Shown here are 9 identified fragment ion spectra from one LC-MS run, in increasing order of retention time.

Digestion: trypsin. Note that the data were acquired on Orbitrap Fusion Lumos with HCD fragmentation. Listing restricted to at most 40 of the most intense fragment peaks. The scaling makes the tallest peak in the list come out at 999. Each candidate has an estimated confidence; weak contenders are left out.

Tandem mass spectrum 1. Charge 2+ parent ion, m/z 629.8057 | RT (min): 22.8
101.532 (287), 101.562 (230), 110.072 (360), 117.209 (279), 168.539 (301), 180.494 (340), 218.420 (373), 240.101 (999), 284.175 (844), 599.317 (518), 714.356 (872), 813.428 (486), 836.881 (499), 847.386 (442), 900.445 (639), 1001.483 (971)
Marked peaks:
110.072: Imm-H
240.101: b2-H2O
284.175: y2
599.317: y5
900.445: y8
1001.483: y9
Ranking:
* EQTSVDSLDHK (very likely)
Elemental formula: C51H83N15O22; Theoretical neutral mass: 1257.5837 Da; Stretches of unproven order: E1-Q2, S4-D6, S7-D9, H10-K11

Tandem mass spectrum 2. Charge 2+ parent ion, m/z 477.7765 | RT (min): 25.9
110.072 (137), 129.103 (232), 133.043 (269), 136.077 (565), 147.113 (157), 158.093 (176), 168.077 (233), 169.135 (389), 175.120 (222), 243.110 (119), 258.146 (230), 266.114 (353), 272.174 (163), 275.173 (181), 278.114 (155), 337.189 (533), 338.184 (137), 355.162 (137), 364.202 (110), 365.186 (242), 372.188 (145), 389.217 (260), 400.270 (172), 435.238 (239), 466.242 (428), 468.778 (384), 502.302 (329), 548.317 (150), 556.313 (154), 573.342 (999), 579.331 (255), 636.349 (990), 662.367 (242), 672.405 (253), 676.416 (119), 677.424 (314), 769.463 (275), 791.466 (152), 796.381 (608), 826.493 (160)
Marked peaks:
129.103: y1-H2O
147.113: y1
158.093: a2
168.077: b2-H2O
243.110: int NQ
258.146: y2-NH3
266.114: b3-NH3
275.173: y2
364.202: b4-H2O
365.186: b4-NH3
372.188: y3-NH3
389.217: y3
435.238: b5-H2O
468.778: parent-H2O++
502.302: y4
548.317: b6-H2O
556.313: y5-NH3
573.342: y5
662.367: b7-H2O
672.405: y6
769.463: y7
826.493: y8
Ranking:
* QGPVALNQK (near certain)
Elemental formula: C41H71N13O13; Theoretical neutral mass: 953.5294 Da; Stretches of unproven order: none

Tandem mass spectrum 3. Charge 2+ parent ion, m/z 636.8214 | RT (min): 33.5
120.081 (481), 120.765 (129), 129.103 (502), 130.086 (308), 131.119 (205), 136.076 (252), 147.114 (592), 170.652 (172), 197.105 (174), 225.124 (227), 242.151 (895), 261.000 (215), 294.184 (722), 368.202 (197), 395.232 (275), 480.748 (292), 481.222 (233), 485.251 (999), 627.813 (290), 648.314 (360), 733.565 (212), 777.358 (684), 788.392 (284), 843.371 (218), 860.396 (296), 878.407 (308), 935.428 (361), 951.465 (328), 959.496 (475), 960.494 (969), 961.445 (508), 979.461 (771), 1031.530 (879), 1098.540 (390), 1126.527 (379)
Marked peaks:
120.081: Imm-F
129.103: y1-H2O
130.086: y1-NH3
136.076: Imm-Y
147.114: y1
294.184: y2
395.232: y3
481.222: b8-H2O++
485.251: b4
627.813: parent-H2O++
648.314: b5
777.358: b6
788.392: y6
860.396: b7-H2O
878.407: b7
951.465: a8
961.445: b8-H2O
979.461: b8
1126.527: b9
Ranking:
* RVNDYETTFK (near certain)
Elemental formula: C56H85N15O19; Theoretical neutral mass: 1271.6146 Da; Stretches of unproven order: R1-D4

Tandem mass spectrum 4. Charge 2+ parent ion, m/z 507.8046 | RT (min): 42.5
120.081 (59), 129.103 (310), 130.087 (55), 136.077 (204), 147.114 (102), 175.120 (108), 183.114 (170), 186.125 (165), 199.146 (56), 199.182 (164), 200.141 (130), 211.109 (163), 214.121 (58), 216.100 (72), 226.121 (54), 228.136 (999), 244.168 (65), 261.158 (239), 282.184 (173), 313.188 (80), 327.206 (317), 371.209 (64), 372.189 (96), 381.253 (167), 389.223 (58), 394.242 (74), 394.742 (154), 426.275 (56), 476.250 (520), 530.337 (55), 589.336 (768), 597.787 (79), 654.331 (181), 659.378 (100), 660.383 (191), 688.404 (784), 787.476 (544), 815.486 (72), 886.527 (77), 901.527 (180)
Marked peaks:
129.103: y1-H2O
130.087: y1-NH3
147.114: y1
186.125: int NV-CO
199.146: int VV
200.141: a2
211.109: b2-NH3
214.121: int NV
216.100: int SQ
228.136: b2
261.158: y2
313.188: int NVV
327.206: b3
371.209: y3-H2O
372.189: y3-NH3
394.242: y7++
426.275: b4
476.250: y4
589.336: y5
688.404: y6
787.476: y7
Ranking:
* LNVVISQNK (near certain)
Elemental formula: C44H79N13O14; Theoretical neutral mass: 1013.5869 Da; Stretches of unproven order: L1-N2, S6-Q7

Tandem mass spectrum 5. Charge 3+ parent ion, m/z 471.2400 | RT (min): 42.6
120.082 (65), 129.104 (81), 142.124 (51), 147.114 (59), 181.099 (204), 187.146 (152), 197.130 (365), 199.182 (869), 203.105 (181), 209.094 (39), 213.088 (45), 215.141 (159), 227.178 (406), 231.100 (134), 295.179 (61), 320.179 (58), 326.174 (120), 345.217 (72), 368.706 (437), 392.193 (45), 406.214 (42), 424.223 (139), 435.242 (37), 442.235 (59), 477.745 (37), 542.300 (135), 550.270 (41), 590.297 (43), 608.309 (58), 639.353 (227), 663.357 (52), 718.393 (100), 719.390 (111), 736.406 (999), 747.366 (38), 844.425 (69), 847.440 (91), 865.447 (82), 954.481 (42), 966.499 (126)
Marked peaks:
120.082: Imm-F
129.104: y1-H2O
147.114: y1
215.141: a2
326.174: b3-H2O
435.242: y3
477.745: y8++
550.270: y4
663.357: y5
844.425: b8-H2O
954.481: y8
Ranking:
* EITNSGFLDC(+57.02)KK (very likely)
Elemental formula: C60H98N16O21S; Theoretical neutral mass: 1410.6813 Da; Stretches of unproven order: E1-N4, S5-F7, C10-K11

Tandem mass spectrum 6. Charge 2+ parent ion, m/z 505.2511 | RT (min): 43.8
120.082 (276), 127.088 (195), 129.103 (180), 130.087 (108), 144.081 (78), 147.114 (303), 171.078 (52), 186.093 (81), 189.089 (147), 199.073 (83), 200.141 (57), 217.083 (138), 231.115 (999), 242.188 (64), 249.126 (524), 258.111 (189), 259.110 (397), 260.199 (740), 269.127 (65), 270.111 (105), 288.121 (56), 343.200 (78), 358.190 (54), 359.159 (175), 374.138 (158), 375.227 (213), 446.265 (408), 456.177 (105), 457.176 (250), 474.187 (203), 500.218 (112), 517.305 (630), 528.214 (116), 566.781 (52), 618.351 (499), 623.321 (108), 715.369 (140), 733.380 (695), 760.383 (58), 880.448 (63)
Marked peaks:
120.082: Imm-F
129.103: y1-H2O
130.087: y1-NH3
147.114: y1
189.089: int DT-CO
199.073: int DT-H2O
217.083: int DT
242.188: y2-H2O
249.126: a2
258.111: int AAD
259.110: b2-H2O
260.199: y2
270.111: int DTA-H2O
288.121: int DTA
358.190: y7-H2O++
359.159: int DTAA
374.138: b3-H2O
375.227: y3
446.265: y4
517.305: y5
618.351: y6
715.369: y7-H2O
733.380: y7
880.448: y8
Ranking:
* EFDTAADIK (near certain)
Elemental formula: C44H68N10O17; Theoretical neutral mass: 1008.4764 Da; Stretches of unproven order: none

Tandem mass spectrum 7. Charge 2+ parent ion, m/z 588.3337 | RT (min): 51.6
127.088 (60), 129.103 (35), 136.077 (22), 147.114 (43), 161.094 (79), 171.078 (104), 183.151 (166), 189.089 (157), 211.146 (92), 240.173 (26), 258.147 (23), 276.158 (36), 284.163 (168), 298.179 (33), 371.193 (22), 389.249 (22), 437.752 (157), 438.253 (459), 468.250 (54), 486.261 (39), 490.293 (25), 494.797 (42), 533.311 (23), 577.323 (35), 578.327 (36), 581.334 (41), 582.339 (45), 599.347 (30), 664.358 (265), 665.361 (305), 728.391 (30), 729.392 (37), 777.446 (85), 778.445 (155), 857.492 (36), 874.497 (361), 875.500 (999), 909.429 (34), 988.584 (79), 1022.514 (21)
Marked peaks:
129.103: y1-H2O
147.114: y1
161.094: a2
171.078: b2-H2O
189.089: b2
258.147: y2-H2O
276.158: y2
284.163: b3-H2O
298.179: int SLP
437.752: y8++
486.261: int PISST
490.293: y4
577.323: y5
581.334: b6-H2O
599.347: b6
664.358: y6
777.446: y7
874.497: y8
Ranking:
* TSLPISSTIEK (near certain)
Elemental formula: C51H90N12O19; Theoretical neutral mass: 1174.6445 Da; Stretches of unproven order: T1-S2, T8-I9

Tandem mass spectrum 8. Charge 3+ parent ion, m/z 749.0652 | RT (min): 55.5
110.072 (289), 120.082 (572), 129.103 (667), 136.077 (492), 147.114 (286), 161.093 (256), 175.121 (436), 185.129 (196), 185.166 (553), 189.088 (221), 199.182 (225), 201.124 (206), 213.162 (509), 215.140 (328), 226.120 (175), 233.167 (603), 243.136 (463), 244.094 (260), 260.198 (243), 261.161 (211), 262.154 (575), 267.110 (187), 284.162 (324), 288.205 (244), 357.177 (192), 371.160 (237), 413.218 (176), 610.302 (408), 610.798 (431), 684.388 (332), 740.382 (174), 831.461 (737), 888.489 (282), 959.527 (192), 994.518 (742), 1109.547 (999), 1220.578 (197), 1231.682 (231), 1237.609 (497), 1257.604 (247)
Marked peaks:
129.103: y1-H2O
147.114: y1
161.093: a2
189.088: b2
201.124: y4-NH3++
260.198: y2
284.162: b3-H2O
888.489: y8
959.527: y9
Ranking:
* TSIELLEDKQEANDQLGTLK (very likely)
Elemental formula: C95H161N25O37; Theoretical neutral mass: 2244.1485 Da; Stretches of unproven order: T1-S2, I3-E11, N13-T18

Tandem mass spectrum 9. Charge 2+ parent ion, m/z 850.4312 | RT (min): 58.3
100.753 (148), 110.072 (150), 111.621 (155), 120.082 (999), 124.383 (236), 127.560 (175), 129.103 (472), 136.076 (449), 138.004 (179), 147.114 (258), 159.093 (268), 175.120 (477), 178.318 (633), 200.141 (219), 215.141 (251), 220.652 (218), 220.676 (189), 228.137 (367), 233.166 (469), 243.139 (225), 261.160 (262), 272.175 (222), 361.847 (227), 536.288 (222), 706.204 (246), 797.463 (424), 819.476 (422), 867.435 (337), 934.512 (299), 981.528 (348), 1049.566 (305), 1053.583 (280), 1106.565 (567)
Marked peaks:
120.082: Imm-F
136.076: Imm-Y
175.120: y1
215.141: int IT
233.166: a2
261.160: b2
272.175: y2
536.288: y4
819.476: y7
934.512: y8
1106.565: y10
Ranking:
* LFEGFGDDGLITYPR (near certain)
Elemental formula: C79H114N18O24; Theoretical neutral mass: 1698.8253 Da; Stretches of unproven order: L1-F2, E3-F5, G6-D7, G9-I11, T12-Y13